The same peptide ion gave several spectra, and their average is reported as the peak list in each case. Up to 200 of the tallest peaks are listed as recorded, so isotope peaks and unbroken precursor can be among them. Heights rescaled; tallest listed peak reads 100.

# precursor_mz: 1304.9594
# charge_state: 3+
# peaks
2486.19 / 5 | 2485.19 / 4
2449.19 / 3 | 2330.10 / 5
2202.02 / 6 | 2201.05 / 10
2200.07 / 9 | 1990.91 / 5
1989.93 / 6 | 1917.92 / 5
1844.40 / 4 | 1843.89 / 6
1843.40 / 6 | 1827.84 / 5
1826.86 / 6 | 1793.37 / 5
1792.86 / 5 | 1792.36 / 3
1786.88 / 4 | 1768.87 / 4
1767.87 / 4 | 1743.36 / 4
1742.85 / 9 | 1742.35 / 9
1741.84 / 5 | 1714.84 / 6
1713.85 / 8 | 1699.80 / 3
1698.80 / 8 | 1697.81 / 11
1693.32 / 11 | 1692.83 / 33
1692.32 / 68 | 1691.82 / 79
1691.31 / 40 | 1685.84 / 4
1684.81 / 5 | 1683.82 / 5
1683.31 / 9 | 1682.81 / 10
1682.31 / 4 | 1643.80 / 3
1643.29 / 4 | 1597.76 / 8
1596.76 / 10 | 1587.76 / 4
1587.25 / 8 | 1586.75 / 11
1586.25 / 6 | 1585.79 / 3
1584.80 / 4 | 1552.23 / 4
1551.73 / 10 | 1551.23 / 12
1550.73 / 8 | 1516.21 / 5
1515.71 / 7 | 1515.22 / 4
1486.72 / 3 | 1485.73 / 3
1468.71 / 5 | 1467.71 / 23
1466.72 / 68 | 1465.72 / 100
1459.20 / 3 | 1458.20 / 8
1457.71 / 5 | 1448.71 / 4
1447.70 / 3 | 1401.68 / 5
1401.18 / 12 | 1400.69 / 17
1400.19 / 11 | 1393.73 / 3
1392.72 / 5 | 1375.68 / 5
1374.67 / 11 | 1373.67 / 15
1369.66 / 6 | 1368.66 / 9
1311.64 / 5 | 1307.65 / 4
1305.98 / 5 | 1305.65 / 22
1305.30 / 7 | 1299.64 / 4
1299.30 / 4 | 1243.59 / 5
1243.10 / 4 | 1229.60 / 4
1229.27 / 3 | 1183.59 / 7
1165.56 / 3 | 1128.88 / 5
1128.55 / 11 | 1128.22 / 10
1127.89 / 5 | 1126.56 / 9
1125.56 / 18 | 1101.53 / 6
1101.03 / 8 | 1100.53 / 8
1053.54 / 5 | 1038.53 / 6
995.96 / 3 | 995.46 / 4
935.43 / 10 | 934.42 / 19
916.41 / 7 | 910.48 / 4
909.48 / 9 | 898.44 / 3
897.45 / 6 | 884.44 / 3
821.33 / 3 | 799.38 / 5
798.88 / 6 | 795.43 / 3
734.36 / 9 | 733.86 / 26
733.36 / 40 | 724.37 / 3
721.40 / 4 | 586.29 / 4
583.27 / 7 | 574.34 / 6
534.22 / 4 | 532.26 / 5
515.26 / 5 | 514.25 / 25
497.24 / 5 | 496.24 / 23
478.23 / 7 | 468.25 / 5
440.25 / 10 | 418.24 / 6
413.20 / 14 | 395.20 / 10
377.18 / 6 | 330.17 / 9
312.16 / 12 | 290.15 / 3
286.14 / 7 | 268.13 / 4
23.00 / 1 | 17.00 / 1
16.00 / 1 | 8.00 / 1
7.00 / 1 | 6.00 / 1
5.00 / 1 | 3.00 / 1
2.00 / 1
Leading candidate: EVTTTPLAADDWKGVEPIYETMPGWSESTFGVKDR - 99%
Modified residues: none; Chemical formula: C175H262N42O58S; Theoretical neutral mass: 3911.8564 Da; Order taken from the database: E1-T3, P6-L7, W12-K13, P17-I18, S28-T29, G31-V32, D34-R35
Explained peaks: 290.15 y(2) +DR, 418.24 y(3) +K, 574.34 y(5) +GV, 721.40 y(6) +F, 909.48 y(8) +ST, 1038.53 y(9) +E, 1125.56 y(10) +S, 1311.64 y(11) +W, 1368.66 y(12) +G, 1465.72 y(13) +P, 733.36 y(13)^2, 1596.76 y(14) +M, 798.88 y(14)^2, 1697.81 y(15) +T, 1826.86 y(16) +E, 1989.93 y(17) +Y, 995.46 y(17)^2, 1100.53 y(19)^2 +PI, 2485.19 y(22) +GVE, 1243.10 y(22)^2, 1400.19 y(24)^2 +WK, 1457.71 y(25)^2 +D, 1515.22 y(26)^2 +D, 1550.73 y(27)^2 +A, 1586.25 y(28)^2 +A, 1691.31 y(30)^2 +PL, 1741.84 y(31)^2 +T, 1792.36 y(32)^2 +T, 330.17 b(3) +EVT, 532.26 b(5) +TT, 1485.73 b(14), 1584.80 b(15) +V, 1713.85 b(16) +E, 1447.70 y(13)-H2O, 1682.31 y(30)-H2O^2, 312.16 b(3)-H2O, 413.20 b(4)-H2O, 514.25 b(5)-H2O, 795.43 b(8)-H2O, 1685.84 a(16), 1299.30 precursor-NH3^3, 268.13 internal GVE-H2O, 286.14 internal GVE, 468.25 internal PLAAD, 583.27 internal PLAADD, 515.26 b(5)-H2O M+1, 733.86 y(13)^2 M+1, 734.36 y(13)^2 M+2, 799.38 y(14)^2 M+1, 910.48 y(8) M+1, 995.96 y(17)^2 M+1, 1101.03 y(19)^2 M+1, 1101.53 y(19)^2 M+2, 1126.56 y(10) M+1, 1243.59 y(22)^2 M+1, 1299.64 precursor-NH3^3 M+1, 1369.66 y(12) M+1, 1400.69 y(24)^2 M+1, 1401.18 y(24)^2 M+2, 1401.68 y(24)^2 M+3, 1448.71 y(13)-H2O M+1, 1458.20 y(25)^2 M+1, 1466.72 y(13) M+1, 1467.71 y(13) M+2, 1468.71 y(13) M+3, 1486.72 b(14) M+1, 1515.71 y(26)^2 M+1, 1516.21 y(26)^2 M+2, 1551.23 y(27)^2 M+1, 1551.73 y(27)^2 M+2, 1552.23 y(27)^2 M+3, 1585.79 b(15) M+1, 1586.75 y(28)^2 M+1, 1587.25 y(28)^2 M+2, 1587.76 y(28)^2 M+3, 1597.76 y(14) M+1, 1682.81 y(30)-H2O^2 M+1, 1683.31 y(30)-H2O^2 M+2, 1683.82 y(30)-H2O^2 M+3, 1691.82 y(30)^2 M+1, 1692.32 y(30)^2 M+2, 1692.83 y(30)^2 M+3, 1698.80 y(15) M+1, 1699.80 y(15) M+2, 1714.84 b(16) M+1, 1742.35 y(31)^2 M+1, 1742.85 y(31)^2 M+2, 1743.36 y(31)^2 M+3, 1792.86 y(32)^2 M+1, 1793.37 y(32)^2 M+2, 1827.84 y(16) M+1, 1990.91 y(17) M+1, 2486.19 y(22) M+1

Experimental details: Species of origin: Escherichia coli. Frag. method: HCD.